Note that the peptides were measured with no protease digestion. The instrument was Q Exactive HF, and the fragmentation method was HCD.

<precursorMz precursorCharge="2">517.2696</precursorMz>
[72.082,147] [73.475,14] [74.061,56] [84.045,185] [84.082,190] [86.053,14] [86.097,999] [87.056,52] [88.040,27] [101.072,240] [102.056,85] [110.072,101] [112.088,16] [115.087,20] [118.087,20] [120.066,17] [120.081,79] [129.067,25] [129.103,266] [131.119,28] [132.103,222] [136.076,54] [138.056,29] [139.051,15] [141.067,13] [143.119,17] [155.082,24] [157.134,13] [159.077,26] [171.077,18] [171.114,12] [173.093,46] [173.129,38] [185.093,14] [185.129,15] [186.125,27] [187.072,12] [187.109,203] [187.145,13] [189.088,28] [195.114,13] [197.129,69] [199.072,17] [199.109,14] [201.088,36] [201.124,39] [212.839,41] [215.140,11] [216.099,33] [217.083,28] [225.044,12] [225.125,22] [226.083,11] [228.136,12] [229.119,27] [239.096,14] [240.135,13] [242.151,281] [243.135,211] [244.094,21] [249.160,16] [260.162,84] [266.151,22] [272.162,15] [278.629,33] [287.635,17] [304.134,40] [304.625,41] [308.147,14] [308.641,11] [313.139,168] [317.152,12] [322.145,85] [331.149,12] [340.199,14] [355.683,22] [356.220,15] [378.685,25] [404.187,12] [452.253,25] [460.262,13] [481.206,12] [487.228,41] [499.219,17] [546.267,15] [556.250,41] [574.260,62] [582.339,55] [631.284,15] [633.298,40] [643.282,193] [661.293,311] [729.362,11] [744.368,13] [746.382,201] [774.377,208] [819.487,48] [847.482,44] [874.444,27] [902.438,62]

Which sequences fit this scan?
{"RESNSSLQL": "very high"}

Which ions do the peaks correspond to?
imm. E-H2O: 84.045
imm. L/I: 86.097
imm. N: 87.056
imm. Q: 101.072
imm. E: 102.056
imm. R-NH3: 112.088
y1+: 132.103
SL-CO internal: 173.129
ES-CO internal: 189.088
ES-H2O internal: 199.072
SL internal: 201.124
ES internal: 217.083
y2-H2O+: 242.151
y2-NH3+: 243.135
y2+: 260.162
b5-H2O++: 278.629
b5++: 287.635
b6-H2O++: 322.145
b6++: 331.149
y3-NH3+: 356.220
b7-H2O++: 378.685
b4+: 487.228
a5+: 546.267
b5-H2O+: 556.250
b5+: 574.260
a6+: 633.298
b6-H2O+: 643.282
b6+: 661.293
a7+: 746.382
b7+: 774.377
a8+: 874.444
b8+: 902.438

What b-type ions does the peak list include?
b4, b5, b6, b7 and b8.

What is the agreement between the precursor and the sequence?
The calculated value is m/z 517.2673, and the resulting error is +4.5 ppm.